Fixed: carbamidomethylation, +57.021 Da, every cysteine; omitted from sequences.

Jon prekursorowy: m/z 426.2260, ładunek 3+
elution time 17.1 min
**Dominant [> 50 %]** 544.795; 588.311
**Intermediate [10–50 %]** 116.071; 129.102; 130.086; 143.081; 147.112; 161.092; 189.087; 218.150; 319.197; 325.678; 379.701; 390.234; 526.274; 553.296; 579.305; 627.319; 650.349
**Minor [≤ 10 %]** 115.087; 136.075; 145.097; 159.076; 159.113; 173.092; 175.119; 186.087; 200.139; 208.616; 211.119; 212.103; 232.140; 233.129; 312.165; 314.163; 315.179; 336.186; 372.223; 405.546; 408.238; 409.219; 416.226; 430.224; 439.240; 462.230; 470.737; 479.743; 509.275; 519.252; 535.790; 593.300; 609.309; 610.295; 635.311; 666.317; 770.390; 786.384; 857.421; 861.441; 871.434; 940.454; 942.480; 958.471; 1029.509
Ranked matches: {"TSARPNPYATAK": 0.99}
Mods: none
Precursor error: -0.8 ppm
Cleavages seen: 10 of 11
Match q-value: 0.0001
Precursor neutral mass: 1275.656 Da
Residues whose order the peaks leave open: P5-N6
Peak labels:
mz,ion
129.102,y1-18
130.086,y1-17
136.075,imm Y
145.097,internal-AT-28
147.112,y1
159.076,internal-SA
161.092,a2
173.092,internal-AT
189.087,b2
200.139,y2-18
208.616,b4^2
212.103,internal-PN
218.150,y2
314.163,b6^2
315.179,internal-SAR
319.197,y3
325.678,y6^2
372.223,y4-18
390.234,y4
416.226,b4
439.240,internal-ARPN
470.737,b9-18^2
479.743,b9^2
509.275,y9^2
535.790,y10-18^2
544.795,y10^2
553.296,y5
579.305,y11-18^2
588.311,y11^2
609.309,b6-18
610.295,b6-17
627.319,b6
650.349,y6
861.441,y8
940.454,b9-18
958.471,b9

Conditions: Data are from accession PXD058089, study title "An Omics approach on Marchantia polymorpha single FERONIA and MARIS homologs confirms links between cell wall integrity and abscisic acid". The sample is from Marchantia polymorpha. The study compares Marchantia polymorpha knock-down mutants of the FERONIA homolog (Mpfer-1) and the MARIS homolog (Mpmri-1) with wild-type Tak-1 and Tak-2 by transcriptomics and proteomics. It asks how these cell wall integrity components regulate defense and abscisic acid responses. The protease here was trypsin. The fragmentation method was HCD, and the measurements were made on Q Exactive Plus.